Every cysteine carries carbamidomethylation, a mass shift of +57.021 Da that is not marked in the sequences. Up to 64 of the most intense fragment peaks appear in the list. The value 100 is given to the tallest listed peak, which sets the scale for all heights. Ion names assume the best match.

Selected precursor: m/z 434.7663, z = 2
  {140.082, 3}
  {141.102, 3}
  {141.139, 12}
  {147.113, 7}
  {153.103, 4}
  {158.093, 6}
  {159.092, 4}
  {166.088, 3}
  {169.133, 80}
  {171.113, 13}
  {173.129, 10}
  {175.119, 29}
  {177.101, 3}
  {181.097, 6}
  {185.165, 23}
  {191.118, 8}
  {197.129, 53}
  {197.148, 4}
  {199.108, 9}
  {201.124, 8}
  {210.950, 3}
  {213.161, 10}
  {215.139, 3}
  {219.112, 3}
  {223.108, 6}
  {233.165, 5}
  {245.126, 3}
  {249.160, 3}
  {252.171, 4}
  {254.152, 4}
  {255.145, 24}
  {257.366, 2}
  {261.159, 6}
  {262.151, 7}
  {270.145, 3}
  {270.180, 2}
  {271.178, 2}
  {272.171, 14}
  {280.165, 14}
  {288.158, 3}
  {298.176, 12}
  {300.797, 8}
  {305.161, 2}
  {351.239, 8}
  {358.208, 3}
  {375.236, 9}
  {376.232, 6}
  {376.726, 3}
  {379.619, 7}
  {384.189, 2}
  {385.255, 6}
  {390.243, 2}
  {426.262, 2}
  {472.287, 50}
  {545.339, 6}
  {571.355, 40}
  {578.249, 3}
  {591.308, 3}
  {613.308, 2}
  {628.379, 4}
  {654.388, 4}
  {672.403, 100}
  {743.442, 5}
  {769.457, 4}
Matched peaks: 175.119 = y1 +R | 262.151 = y2 +S | 375.236 = y3 +I | 472.287 = y4 +P | 280.165 = y5++ +S | 672.403 = y6 +L | 769.457 = y7 +P | 197.129 = b2 +VP | 158.093 = y1-NH3 | 245.126 = y2-NH3 | 358.208 = y3-NH3 | 654.388 = y6-H2O | 169.133 = a2 | 173.129 = int LS-CO | 201.124 = int LS | 298.176 = int PLS
Putative peptide: VPLSPISR
Posterior probability: 0.99
Alternative assignments: none in contention
Elemental formula: C39H69N11O11
Calculated monoisotopic mass: 867.5178 Da
Precursor mass error: +0.3 ppm
Share of listed intensity explained: 56%
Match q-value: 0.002
Organism: Rattus norvegicus
Neutral mass: 867.518 Da
Termini: one end was not made by the enzyme

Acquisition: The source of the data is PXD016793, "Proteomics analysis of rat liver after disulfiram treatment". In terms of species, the sample is from Rattus norvegicus. Sample conditions: strain: Sprague-Dawley; material: liver; treatment: none (standard diet alone); dose: 0 mg/kg body weight; medium: standard diet; time: 12 weeks. The digest was prepared with trypsin. How were the spectra acquired? On Q Exactive, using HCD.